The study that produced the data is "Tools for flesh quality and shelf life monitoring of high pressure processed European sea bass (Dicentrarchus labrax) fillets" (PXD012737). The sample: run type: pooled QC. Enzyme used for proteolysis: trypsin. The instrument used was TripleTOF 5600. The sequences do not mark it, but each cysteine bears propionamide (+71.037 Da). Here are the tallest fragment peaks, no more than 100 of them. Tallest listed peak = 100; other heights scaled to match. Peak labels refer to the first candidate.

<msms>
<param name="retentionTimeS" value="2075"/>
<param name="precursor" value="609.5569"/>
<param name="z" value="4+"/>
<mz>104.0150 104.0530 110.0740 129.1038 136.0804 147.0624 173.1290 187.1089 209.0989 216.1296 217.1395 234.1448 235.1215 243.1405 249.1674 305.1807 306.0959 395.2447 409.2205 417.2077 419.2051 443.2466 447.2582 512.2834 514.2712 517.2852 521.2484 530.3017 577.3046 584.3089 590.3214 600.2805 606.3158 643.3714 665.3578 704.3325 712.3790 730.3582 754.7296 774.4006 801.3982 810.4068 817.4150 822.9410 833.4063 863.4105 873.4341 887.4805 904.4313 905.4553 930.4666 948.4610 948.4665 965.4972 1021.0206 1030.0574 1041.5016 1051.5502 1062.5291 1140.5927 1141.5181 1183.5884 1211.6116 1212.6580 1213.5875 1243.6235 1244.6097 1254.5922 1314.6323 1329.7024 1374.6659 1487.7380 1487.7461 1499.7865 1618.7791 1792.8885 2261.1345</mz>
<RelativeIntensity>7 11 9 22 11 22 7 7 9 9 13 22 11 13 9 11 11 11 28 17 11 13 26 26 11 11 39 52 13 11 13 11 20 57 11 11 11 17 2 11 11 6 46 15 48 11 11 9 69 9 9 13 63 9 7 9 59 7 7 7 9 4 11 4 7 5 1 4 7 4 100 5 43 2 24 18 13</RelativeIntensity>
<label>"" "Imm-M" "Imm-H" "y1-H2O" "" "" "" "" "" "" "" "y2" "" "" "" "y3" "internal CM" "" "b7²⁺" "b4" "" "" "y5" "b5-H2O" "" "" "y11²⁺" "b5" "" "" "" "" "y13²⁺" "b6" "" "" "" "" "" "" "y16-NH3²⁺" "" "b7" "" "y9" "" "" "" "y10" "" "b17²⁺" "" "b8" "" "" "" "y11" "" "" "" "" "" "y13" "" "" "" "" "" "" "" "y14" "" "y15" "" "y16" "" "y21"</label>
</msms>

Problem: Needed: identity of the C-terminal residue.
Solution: Lysine, written K.

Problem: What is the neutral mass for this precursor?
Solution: Subtract 1.00728 from the m/z and multiply the result by 4: 2434.198 Da.

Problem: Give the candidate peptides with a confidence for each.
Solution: SSNKLLCMLYAVHAGAEEAAASK
Conf.: 99%

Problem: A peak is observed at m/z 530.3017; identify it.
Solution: The peak at m/z 530.3017 belongs to b5, i.e. the first 5 residues (SSNKL), charge 1+.

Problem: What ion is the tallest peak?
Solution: m/z 1374.6659 = y14; the last 14 residues (YAVHAGAEEAAASK), charge 1+.